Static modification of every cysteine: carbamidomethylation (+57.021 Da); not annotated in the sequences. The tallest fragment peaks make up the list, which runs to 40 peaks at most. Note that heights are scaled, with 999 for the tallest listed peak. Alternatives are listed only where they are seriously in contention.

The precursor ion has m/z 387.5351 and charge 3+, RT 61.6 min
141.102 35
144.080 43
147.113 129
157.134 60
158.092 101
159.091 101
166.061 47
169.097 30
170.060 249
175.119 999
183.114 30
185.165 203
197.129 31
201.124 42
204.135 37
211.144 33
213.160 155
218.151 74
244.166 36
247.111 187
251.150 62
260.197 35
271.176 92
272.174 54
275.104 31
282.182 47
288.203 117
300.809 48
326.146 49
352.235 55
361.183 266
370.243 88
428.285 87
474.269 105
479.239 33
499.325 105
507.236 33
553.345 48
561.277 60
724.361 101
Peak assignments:
175.119	y(1)
361.183	y(3)
474.269	y(4)
724.361	y(6)
158.092	y(1)-NH3
479.239	y(8)-NH3++
272.174	a(2)
251.150	internal-IH
159.091	imm W
Candidates, best first: {"WIHSYIGER": "98%"}
Modified residues: none
Matched intensity: 44%
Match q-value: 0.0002
Protein: Vitamin K-dependent protein C (Proc, P31394)
Protein positions: 444-452
Species: Rattus norvegicus
Residues the ladder does not order: W1-H3, S4-Y5, G7-E8

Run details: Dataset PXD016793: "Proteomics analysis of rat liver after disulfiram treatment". The analysed material came from Rattus norvegicus. The sample: strain: Sprague-Dawley; material: liver; treatment: disulfiram; dose: 100 mg/kg body weight; medium: standard diet; time: 12 weeks. Cleaved with trypsin. The spectra come from Q Exactive, and fragmentation was by HCD.